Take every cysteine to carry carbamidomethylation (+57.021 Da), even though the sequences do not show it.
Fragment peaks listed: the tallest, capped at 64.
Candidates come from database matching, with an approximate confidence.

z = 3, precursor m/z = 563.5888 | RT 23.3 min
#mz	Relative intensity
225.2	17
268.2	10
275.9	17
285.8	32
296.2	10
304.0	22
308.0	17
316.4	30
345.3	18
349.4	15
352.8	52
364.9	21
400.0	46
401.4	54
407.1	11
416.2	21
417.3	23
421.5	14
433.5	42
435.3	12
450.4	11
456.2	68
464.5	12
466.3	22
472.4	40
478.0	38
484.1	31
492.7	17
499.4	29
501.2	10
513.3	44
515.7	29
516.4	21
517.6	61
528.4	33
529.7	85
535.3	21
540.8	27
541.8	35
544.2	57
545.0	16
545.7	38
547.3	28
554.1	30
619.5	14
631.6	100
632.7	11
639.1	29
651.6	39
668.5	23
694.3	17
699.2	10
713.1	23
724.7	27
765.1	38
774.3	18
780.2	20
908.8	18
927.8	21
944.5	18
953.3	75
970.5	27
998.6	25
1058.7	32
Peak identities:
- y3, 433.5
- y5, 631.6
- y5^2, 316.4
- y7^2, 401.4
- b9, 1058.7
- b8-H2O^2, 464.5
- b4 or b9^2, 529.7
- y5 13C, 632.7
Peptide: ERGWDEDGIPTEER
Confidence in the match: fairly high, 95%
PTMs: none | Error: +0.5 ppm | Share of listed intensity explained: 20% | Bond coverage: 3 of 13 | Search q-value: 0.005 | Neutral mass: 1687.745 Da

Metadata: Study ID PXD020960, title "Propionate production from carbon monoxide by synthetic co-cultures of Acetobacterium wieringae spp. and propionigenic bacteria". Organisms in this study: Acetobacterium wieringae and Anaerotignum neopropionicum DSM 3847. Sample details: strain: Acetobacterium wieringae strain JM + Anaerotignum neopropionicum DSM 3847; material: cell pellet; treatment: carbon monoxide with 20 mM acetate; medium: basal medium with 1 mM formate, 0.1 g/L yeast extract, 20 mM acetate, CO/N2/CO2 (50:30:20) headspace; time: day 15; extract: SDS lysate, in-gel trypsin digest; fraction: gel slice 2. The digest was prepared with trypsin. The fragmentation method was CID, and the measurements were made on LTQ Orbitrap. MS2 resolution: low (0.5 m/z tolerance).